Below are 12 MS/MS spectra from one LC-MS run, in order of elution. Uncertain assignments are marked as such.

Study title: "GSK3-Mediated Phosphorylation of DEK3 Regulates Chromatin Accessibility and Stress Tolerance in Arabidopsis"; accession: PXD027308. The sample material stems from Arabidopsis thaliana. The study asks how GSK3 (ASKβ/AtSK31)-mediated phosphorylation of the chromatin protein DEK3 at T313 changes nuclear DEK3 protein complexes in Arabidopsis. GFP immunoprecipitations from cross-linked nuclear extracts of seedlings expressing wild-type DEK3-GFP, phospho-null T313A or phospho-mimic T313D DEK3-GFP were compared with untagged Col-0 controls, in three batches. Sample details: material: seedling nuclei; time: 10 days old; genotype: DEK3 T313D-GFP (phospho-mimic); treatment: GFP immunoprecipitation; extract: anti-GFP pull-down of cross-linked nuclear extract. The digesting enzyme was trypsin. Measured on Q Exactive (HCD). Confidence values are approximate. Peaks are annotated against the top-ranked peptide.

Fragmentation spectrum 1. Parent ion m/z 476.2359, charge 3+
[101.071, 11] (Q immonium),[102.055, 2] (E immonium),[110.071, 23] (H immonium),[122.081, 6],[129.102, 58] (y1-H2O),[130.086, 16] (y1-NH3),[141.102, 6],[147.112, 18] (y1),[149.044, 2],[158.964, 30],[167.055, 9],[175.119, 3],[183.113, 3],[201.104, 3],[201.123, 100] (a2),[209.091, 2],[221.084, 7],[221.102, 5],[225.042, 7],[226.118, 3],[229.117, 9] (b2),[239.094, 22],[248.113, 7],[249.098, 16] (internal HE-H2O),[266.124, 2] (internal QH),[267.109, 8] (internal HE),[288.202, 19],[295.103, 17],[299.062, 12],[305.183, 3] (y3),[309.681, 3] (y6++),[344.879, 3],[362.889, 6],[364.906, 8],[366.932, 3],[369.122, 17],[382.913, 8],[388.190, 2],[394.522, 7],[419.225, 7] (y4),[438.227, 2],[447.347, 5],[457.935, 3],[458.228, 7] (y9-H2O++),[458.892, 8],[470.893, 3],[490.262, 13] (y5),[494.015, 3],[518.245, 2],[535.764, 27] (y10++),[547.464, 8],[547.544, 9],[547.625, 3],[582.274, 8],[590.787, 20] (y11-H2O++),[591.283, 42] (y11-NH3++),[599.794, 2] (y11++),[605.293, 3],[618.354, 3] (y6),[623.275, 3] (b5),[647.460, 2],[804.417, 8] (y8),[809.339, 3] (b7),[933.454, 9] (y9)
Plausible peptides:
1. DIQHEADKANGTK (99%)
PTMs: none; Molecular formula: C58H95N19O23; Order not fixed by the main ion series: D1-I2, A6-D7, G11-T12

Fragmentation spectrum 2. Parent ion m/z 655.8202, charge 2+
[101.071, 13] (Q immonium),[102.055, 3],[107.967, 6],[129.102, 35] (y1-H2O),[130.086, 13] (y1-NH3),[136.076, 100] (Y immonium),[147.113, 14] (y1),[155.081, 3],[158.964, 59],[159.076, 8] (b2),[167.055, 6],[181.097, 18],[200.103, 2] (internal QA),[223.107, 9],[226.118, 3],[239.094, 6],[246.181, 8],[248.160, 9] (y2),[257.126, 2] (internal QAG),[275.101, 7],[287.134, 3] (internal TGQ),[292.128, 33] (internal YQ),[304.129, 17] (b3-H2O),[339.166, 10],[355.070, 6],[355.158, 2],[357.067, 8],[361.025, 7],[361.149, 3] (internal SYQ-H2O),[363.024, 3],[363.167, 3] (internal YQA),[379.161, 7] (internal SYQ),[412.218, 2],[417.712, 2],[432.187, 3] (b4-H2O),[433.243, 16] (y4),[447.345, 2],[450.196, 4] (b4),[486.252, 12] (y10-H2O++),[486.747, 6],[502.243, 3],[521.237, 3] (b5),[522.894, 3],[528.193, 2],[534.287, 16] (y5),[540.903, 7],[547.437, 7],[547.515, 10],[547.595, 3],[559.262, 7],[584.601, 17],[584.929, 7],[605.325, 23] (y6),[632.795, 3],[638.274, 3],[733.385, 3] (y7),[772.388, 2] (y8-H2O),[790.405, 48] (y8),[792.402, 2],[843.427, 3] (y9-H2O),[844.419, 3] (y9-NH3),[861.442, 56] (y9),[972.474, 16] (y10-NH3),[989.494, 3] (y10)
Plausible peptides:
1. ASYQAGQATGQTK (99%)
PTMs: none; Molecular formula: C54H87N17O21; Order not fixed by the main ion series: A1-S2, G10-Q11

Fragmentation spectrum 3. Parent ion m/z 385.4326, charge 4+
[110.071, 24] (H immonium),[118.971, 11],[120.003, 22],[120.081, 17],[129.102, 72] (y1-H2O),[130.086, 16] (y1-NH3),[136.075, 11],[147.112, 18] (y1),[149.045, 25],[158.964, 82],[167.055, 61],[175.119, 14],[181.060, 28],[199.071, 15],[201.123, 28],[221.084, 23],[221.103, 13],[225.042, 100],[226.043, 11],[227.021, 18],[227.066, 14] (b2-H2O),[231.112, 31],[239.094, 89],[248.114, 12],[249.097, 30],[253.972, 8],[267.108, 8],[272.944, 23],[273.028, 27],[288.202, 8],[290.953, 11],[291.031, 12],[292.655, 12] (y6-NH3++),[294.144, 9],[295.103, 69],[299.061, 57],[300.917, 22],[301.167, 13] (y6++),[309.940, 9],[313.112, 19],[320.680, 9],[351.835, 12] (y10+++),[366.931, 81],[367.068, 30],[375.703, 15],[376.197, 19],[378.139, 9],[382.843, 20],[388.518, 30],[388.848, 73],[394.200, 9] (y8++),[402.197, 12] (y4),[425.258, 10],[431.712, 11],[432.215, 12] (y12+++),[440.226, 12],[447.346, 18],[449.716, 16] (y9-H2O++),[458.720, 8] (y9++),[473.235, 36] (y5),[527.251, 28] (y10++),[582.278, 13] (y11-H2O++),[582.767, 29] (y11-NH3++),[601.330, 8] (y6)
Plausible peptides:
1. EDIQHEADKAN(-nh3)GTK (70%)

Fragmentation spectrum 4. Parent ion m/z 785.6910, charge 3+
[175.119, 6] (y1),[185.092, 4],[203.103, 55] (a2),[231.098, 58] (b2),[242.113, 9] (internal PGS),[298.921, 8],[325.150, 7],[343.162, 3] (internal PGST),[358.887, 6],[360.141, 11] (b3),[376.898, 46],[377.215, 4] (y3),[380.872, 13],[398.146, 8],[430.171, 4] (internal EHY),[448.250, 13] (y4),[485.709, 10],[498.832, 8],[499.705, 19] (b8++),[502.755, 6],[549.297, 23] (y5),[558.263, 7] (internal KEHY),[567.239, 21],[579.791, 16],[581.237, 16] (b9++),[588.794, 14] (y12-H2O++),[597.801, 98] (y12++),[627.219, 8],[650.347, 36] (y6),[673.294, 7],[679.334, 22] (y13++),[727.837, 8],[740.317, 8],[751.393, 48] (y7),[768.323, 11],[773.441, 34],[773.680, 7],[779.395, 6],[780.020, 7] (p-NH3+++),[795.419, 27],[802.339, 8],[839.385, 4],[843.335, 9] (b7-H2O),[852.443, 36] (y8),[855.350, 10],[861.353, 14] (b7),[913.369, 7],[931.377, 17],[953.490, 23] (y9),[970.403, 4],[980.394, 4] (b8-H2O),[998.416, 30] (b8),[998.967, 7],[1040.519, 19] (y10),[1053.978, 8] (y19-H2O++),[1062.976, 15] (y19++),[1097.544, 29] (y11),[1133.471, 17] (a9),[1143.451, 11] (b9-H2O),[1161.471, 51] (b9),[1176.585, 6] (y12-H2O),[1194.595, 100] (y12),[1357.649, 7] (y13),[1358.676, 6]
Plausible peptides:
1. TEEEDKEHYPGSTTTTTATTR (99%)
PTMs: none; Molecular formula: C96H151N27O42; Order not fixed by the main ion series: T1-E2, E4-E7

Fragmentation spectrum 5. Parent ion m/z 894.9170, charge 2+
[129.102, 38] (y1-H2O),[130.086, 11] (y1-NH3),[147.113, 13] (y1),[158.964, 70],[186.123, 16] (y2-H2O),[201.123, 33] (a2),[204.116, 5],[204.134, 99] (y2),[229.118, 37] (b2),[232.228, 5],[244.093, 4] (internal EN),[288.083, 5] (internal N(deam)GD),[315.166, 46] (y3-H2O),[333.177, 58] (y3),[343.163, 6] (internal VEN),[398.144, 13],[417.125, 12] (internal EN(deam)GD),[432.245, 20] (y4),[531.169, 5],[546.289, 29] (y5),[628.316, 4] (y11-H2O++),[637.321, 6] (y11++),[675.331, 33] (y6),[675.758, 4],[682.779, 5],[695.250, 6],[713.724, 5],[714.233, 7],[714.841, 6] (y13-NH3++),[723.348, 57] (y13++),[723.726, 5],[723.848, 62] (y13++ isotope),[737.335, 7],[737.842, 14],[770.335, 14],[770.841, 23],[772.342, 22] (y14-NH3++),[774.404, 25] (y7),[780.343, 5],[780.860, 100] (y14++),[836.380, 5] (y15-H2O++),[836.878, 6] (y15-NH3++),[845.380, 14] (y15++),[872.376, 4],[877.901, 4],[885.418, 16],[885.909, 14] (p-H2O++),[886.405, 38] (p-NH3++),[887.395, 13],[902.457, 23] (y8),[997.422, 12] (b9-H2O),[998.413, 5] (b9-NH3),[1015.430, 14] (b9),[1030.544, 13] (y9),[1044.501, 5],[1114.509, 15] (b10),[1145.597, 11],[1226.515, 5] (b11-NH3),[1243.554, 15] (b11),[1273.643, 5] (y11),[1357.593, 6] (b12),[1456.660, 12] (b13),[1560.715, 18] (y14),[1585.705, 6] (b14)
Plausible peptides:
1. VEN(deam)GDENKQVENVEGK (95%)
PTMs: deamidation on N3; Molecular formula: C72H117N21O32; Order not fixed by the main ion series: G4-D5, E6-N7

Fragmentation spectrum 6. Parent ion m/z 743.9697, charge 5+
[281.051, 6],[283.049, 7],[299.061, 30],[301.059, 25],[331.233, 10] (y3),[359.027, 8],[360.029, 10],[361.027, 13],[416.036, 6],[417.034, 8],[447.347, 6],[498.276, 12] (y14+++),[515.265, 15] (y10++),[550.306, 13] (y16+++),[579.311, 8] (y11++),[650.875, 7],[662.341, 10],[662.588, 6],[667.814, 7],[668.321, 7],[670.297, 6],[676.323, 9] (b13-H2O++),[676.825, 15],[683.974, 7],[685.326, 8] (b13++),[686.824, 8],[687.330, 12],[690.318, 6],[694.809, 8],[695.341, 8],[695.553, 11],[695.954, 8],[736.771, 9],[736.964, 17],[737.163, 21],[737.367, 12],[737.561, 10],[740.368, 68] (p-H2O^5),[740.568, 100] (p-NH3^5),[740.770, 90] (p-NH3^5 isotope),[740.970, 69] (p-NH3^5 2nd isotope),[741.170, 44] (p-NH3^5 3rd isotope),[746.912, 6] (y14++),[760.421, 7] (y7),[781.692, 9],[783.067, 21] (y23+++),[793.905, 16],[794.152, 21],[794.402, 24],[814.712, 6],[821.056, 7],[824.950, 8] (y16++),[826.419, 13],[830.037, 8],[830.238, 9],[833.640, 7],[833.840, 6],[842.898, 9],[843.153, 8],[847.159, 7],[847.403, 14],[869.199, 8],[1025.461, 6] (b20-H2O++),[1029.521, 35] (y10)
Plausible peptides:
1. EDGNKPGKEDGNKPGKEDGN(deam)GVHVVKPGDTVNDIAK (40%)
2. EDGNKPGKEDGN(deam)KPGKEDGNGVHVVKPGDTVNDIAK (5%)
Same sequence; the site is what is uncertain.

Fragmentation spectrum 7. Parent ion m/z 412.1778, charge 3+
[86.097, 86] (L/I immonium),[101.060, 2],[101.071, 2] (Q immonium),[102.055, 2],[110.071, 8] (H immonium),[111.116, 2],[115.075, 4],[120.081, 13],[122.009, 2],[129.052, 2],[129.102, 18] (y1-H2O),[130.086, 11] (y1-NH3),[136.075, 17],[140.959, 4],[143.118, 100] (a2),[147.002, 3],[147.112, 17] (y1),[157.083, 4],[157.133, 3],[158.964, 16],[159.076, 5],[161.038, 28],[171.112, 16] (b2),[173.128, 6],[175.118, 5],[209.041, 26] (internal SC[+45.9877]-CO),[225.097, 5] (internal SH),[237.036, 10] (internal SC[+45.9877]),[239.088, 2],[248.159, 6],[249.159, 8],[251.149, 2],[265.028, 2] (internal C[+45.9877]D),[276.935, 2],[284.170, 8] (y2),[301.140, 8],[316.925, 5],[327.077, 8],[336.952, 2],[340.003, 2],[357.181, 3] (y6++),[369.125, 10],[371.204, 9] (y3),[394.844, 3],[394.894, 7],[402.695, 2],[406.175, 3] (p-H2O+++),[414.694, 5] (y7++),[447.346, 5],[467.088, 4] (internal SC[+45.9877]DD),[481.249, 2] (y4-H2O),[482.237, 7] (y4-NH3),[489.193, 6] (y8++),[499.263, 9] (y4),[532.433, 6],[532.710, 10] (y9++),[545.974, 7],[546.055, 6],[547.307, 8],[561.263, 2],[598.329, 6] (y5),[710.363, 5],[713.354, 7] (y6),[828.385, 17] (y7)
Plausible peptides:
1. GLSC[+45.9877]DDVQSHK (90%)

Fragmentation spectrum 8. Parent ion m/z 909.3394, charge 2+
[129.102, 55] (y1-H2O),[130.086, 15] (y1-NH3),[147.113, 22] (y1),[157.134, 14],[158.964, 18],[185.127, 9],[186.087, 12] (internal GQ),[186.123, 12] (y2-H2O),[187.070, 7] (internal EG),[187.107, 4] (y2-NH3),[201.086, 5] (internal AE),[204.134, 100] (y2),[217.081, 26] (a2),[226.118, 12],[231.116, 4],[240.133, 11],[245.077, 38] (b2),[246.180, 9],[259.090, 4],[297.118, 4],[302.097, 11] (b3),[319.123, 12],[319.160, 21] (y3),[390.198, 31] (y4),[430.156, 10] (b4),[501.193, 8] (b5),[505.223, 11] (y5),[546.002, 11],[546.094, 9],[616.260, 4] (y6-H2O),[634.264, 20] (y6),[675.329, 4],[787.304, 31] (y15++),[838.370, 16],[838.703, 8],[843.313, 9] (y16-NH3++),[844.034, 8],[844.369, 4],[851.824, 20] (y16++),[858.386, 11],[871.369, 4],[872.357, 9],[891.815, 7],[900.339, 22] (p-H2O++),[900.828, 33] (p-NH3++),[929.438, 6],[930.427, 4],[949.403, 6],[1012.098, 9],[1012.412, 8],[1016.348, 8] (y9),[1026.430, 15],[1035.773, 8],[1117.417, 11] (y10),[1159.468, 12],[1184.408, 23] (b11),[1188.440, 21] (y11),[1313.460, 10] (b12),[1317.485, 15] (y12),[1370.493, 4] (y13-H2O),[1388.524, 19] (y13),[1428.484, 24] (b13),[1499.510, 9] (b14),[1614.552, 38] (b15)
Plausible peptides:
1. DEGQAEATNMDEDADGK with a sodium ion in place of a proton (+21.982 Da); the site is not settled (90%)

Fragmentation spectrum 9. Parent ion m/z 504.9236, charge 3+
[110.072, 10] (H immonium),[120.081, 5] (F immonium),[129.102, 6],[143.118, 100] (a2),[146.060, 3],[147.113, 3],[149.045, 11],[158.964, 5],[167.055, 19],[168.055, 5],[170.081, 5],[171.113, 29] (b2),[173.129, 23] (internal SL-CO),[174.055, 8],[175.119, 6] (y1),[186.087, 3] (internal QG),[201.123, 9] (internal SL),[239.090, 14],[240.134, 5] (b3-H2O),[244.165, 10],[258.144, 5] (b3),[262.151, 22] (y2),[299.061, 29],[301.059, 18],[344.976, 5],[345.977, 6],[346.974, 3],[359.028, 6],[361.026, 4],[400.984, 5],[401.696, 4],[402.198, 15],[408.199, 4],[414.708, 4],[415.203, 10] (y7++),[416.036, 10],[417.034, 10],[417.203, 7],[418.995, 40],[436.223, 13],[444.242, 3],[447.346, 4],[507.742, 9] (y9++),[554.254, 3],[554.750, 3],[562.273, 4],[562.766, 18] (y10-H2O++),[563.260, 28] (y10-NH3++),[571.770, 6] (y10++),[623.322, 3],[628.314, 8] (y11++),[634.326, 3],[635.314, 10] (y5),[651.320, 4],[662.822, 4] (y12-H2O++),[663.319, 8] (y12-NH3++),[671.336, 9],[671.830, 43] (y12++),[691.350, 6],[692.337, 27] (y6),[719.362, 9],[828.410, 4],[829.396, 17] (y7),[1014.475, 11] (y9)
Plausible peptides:
1. AVSLQGQHGPFQ(deam)SR (95%)
PTMs: deamidation on Q12; Molecular formula: C65H101N21O21; Order not fixed by the main ion series: A1-V2, G6-Q7, P10-Q12

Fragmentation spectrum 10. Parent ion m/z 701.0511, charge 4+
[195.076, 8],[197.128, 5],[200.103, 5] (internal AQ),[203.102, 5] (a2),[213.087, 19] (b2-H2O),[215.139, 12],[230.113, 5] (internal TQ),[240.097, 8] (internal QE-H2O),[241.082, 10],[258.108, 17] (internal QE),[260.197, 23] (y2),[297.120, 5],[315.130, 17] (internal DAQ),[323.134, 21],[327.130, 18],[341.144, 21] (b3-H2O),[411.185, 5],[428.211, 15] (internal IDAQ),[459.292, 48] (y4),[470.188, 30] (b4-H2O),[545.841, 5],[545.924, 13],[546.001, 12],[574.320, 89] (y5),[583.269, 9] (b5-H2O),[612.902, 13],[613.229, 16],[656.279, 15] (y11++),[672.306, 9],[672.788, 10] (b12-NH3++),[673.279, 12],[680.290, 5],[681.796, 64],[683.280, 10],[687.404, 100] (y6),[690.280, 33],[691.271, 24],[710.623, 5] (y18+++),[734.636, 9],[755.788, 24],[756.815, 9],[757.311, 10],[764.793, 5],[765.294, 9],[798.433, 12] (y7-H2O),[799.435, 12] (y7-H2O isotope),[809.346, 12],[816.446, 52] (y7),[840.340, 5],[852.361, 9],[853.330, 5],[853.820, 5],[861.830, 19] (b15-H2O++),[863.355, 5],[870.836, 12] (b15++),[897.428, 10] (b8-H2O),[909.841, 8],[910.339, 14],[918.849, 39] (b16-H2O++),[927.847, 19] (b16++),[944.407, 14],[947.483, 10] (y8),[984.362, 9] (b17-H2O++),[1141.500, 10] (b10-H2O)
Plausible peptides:
1. ETQELAKDEDMAEPDNMEIDAQIK plus a calcium ion in place of two protons (+37.947 Da), site not determined (40%)

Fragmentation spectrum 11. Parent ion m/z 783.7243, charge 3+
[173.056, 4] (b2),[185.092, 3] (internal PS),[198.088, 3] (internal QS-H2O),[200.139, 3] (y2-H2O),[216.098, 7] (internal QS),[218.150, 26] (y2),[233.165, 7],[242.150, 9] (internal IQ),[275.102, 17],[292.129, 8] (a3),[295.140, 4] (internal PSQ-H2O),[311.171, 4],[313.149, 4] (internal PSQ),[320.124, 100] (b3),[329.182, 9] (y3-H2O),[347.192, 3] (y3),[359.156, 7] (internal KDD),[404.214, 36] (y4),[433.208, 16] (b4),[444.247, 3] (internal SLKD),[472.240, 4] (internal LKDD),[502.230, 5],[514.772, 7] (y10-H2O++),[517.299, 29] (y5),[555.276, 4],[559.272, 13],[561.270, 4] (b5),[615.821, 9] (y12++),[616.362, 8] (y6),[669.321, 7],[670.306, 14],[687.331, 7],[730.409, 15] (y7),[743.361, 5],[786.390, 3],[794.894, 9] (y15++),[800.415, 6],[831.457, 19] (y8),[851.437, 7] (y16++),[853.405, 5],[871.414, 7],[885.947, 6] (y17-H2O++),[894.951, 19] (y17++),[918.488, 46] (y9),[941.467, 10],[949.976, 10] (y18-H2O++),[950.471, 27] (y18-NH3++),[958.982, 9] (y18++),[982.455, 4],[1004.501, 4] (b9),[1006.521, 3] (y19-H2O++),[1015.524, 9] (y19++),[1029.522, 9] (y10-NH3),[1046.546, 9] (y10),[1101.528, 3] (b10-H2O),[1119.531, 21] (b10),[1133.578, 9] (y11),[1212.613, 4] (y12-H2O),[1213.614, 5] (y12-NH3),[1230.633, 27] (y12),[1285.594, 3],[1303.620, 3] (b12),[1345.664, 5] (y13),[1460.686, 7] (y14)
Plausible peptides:
1. N(deam)GFIQSLKDDPSQSTNVLGEAK (98%)
PTMs: deamidation on N1; Molecular formula: C100H161N27O38; Protein: Immunoglobulin G-binding protein A (spa, P38507); Location: 123-144; Order not fixed by the main ion series: N1-G2, A21-K22

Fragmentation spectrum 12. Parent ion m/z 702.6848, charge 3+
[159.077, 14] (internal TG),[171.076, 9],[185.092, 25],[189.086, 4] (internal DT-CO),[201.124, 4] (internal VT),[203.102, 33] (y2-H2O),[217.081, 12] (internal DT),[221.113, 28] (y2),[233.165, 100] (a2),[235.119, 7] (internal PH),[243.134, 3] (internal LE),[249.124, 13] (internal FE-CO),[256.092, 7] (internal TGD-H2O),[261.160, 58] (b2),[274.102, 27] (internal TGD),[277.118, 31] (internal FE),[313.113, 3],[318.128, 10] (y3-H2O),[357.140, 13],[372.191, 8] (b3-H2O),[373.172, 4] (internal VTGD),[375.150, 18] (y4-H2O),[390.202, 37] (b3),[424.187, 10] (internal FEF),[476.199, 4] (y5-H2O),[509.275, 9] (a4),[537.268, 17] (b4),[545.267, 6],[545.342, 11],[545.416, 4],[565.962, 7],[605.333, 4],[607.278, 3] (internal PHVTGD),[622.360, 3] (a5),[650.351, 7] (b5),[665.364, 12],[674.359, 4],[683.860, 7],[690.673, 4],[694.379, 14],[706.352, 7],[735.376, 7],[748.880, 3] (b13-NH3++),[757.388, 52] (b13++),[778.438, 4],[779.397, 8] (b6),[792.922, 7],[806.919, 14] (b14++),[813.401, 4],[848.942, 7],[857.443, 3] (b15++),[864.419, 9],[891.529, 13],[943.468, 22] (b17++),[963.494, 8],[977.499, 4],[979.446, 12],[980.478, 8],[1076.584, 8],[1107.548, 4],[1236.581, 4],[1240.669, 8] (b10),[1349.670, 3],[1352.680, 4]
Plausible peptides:
1. LFEFLEKPHVTGDVTGDTT (99%)
PTMs: none; Molecular formula: C95H144N22O32; Order not fixed by the main ion series: L1-F2, K7-V10, T11-D13, G16-D17